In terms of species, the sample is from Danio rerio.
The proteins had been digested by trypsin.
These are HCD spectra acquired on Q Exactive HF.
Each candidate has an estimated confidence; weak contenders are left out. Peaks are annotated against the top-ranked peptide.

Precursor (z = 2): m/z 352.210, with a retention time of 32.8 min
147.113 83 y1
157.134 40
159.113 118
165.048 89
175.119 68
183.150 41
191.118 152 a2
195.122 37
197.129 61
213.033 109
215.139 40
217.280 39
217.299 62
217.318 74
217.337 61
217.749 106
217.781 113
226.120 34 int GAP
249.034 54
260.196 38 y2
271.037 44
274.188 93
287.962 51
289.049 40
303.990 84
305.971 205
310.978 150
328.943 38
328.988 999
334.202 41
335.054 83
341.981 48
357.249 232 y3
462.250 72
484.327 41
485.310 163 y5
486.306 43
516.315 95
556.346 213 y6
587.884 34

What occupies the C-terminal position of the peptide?
K = lysine.

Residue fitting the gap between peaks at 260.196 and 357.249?
That is a gap of 97.053, so it matches proline (P) (residue mass 97.053).

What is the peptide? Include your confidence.
FAGAPLK, probability 90%; else FAGAPIK, probability 5%

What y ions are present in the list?
y1, y2, y3, y5 and y6.

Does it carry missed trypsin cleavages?
None were missed.

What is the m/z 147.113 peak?
The identity of the m/z 147.113 peak is y1: the last residue (K), charge 1+.

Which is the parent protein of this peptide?
Metaxin (mtx1a, A2THY5), residues 32 to 38; the same sequence is also encoded elsewhere (other genes: 1).